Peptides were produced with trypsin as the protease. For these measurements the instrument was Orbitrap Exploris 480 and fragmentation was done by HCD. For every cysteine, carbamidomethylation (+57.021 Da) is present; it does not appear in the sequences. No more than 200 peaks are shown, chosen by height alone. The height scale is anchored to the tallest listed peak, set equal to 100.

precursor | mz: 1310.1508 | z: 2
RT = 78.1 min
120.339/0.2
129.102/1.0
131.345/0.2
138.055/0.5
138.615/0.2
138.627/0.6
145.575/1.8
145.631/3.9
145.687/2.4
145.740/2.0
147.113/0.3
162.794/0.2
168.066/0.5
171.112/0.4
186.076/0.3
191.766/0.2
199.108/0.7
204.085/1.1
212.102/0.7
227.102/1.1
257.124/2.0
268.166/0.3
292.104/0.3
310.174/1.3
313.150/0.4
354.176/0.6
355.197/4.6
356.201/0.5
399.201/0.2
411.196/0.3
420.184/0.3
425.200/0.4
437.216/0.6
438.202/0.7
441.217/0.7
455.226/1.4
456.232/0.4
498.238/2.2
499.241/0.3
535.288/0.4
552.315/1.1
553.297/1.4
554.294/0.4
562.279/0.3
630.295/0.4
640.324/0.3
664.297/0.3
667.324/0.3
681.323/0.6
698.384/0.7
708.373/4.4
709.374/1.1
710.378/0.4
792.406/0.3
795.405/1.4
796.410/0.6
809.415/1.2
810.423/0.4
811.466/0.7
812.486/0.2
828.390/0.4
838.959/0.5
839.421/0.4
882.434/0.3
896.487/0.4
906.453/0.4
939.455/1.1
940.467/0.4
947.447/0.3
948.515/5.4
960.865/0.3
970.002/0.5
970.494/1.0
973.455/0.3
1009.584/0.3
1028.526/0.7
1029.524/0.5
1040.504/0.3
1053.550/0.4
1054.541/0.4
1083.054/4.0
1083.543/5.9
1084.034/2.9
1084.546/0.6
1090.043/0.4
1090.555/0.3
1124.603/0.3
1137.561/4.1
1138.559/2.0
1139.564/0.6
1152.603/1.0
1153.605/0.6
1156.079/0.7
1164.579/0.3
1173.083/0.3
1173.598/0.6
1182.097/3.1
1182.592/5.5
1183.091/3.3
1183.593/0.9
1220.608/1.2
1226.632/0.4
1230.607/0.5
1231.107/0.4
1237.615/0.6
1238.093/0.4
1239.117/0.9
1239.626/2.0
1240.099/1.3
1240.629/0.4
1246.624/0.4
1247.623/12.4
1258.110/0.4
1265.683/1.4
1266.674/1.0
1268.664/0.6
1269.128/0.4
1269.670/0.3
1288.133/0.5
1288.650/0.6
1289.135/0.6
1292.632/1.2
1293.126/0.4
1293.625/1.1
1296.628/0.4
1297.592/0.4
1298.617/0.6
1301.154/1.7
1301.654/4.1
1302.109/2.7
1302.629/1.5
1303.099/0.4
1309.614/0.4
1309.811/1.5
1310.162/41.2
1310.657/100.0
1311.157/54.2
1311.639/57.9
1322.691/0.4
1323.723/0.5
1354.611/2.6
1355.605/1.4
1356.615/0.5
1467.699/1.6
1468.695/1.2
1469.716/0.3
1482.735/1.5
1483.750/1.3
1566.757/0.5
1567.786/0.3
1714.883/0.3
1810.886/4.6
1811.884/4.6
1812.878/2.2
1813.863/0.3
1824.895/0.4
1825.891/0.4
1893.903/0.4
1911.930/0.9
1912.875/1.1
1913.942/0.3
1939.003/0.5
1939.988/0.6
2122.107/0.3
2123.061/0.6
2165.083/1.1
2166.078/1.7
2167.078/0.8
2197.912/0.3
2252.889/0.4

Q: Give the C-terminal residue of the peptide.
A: K (lysine).

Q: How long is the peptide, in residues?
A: A total of 25 residues.

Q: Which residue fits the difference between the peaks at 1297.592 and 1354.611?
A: Subtraction gives 57.019, which matches the residue mass of glycine (G) (57.021).

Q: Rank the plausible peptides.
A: AANPTPEKPFVLGCPTGSSPLGMYK, probability 99%

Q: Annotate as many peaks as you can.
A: 1182.59 (y22++ iso1); 1811.88 (y17 iso1); 355.20 (internal-PEK); 1810.89 (y17); 708.37 (y6); 1301.65 (p-NH3++); 1137.56 (y11); 1083.05 (y20++); 1183.09 (y22++ iso2); 1182.10 (y22++); 1354.61 (y13); 1812.88 (y17 iso2); 498.24 (y4); 1239.63 (y23++ iso1); 1138.56 (y11 iso1); 257.12 (b3); 1301.15 (p-H2O++); 2166.08 (y20 iso1); 1467.70 (y14); 1482.74 (b14); 1265.68 (b12); 795.41 (y7); 553.30 (internal-PTPEK); 455.23 (b5); 1355.61 (y13 iso1); 1483.75 (b14 iso1); 310.17 (y2); 1468.70 (y14 iso1); 809.42 (b8); 709.37 (y6 iso1); 939.46 (y9); 227.10 (internal-PE); 2165.08 (y20); 1152.60 (b11); 129.10 (y1-H2O); 1239.12 (y23++); 1911.93 (b19); 1183.59 (y22++ iso3); 2167.08 (y20 iso2); 438.20 (b5-NH3); 441.22 (y3); 698.38 (internal-PEKPFV); 199.11 (internal-PT); 212.10 (internal-NP); 437.22 (b5-H2O); 1173.60 (y22-NH3++); 1139.56 (y11 iso2); 1153.61 (b11 iso1); 796.41 (y7 iso1); 354.18 (b4); 681.32 (b7); 1566.76 (y15); 970.00 (y18++); 1230.61 (y23-NH3++); 356.20 (internal-PEK iso1); 1939.00 (y18); 1356.62 (y13 iso2); 313.15 (internal-NPT); 1090.04 (b22++); 906.45 (b9); 1297.59 (y12); 171.11 (internal-LG); 710.38 (y6 iso2); 1053.55 (b10); 1322.69 (b13); 1825.89 (b18 iso1); 425.20 (internal-PTPE); 940.47 (y9 iso1); 1824.90 (b18); 1231.11 (y23-NH3++ iso1); 456.23 (b5 iso1); 810.42 (b8 iso1); 1893.90 (b19-H2O); 882.43 (y8); 268.17 (internal-PLG); 947.45 (b19-H2O++); 1173.08 (y22-H2O++); 147.11 (y1); 1124.60 (a11); 664.30 (b7-NH3); 1040.50 (y10); 499.24 (y4 iso1)